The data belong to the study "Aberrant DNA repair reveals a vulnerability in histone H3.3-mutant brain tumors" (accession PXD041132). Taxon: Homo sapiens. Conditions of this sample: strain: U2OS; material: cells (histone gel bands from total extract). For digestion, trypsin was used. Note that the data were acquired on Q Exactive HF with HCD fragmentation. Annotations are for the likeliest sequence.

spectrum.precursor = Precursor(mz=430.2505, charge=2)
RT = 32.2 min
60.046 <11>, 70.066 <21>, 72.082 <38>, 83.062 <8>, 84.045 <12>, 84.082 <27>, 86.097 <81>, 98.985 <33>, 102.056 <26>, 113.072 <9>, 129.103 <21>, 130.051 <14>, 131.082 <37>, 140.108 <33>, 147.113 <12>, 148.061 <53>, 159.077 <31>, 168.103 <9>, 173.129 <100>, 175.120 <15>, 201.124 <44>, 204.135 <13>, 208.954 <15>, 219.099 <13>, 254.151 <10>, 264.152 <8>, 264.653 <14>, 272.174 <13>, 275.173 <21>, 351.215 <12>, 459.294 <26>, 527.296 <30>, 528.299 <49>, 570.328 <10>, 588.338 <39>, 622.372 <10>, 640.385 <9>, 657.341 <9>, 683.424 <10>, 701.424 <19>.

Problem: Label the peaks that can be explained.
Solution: 147.113 is y1 | 204.135 is y2 | 275.173 is y3 | 459.294 is y4 | 588.338 is y5 | 701.424 is y6 | 351.215 is y6²⁺ | 159.077 is b2 | 129.103 is y1-H2O | 570.328 is y5-H2O | 254.151 is b3-H2O | 131.082 is a2 | 60.046 is imm S | 84.045 is imm E-H2O | 84.082 is imm K-NH3 | 86.097 is imm L/I | 102.056 is imm E

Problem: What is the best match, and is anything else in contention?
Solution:
- ASLEK(+56.03)AGK [90%]

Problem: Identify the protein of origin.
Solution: Monocarboxylate transporter 1 (SLC16A1, P53985), residues 212 to 219.

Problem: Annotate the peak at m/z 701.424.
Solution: Peak m/z 701.424 -> y6: the last 6 residues (LEKAGK), charge 1+.

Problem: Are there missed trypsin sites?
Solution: Count: 0.

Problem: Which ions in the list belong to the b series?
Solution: b2.